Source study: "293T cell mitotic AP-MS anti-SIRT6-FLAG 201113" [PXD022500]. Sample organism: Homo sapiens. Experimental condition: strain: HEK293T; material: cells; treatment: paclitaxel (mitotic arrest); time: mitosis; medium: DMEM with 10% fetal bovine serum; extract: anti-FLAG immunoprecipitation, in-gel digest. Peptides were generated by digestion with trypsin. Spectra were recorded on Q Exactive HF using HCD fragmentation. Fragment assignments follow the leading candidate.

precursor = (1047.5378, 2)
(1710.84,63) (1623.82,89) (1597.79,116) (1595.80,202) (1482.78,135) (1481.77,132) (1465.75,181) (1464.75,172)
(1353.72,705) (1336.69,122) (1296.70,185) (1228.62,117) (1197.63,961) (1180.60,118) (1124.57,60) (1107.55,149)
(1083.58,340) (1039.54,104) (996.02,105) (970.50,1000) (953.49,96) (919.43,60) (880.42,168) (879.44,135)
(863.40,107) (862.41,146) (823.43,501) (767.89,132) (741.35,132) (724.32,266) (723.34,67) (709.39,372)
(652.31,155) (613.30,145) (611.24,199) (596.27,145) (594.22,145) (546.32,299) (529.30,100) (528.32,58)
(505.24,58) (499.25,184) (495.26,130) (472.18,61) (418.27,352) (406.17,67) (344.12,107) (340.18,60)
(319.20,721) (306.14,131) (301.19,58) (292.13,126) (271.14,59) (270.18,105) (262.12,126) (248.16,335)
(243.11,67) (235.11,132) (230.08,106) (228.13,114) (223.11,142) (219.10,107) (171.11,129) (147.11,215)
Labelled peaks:
y1 +K	147.11
y2 +T	248.16
y3 +A	319.20
y4 +V	418.27
y5 +Q	546.32
y6 +Y	709.39
y7 +N	823.43
y8 +F	970.50
y9 +I	1083.58
y10 +N	1197.63
y11 +V	1296.70
y12 +G	1353.72
y13 +Q	1481.77
y14 +N	1595.80
y15 +N[+0.9840]	1710.84
b2 +LG	171.11
b3 +V	270.18
b5 +NN[+0.9840]	499.25
b6 +N	613.30
b7 +Q	741.35
b11	1124.57
y3-H2O	301.19
y5-H2O	528.32
y5-NH3	529.30
y10-NH3	1180.60
y12-NH3	1336.69
y13-NH3	1464.75
b6-NH3	596.27
b7-H2O	723.34
b7-NH3	724.32
b9-H2O	879.44
b9-NH3	880.42
b11-NH3	1107.55
internal NI	228.13
internal NN[+0.9840]	230.08
internal NQ	243.11
internal FN	262.12
internal GVN	271.14
internal YQ	292.13
internal NN[+0.9840]N	344.12
internal NYQ	406.17
internal NN[+0.9840]NQ	472.18
internal NYQV	505.24
y13-NH3 iso1	1465.75
y13 iso1	1482.78
Hits:
1) LGVNN[+0.9840]NQGVNIFNYQVATK (confidence 80%)
2) LGVN[+0.9840]NNQGVNIFNYQVATK (confidence 15%)
Protein match: Rabankyrin-5 (ANKFY1, Q9P2R3)
Precursor neutral mass: 2093.061 Da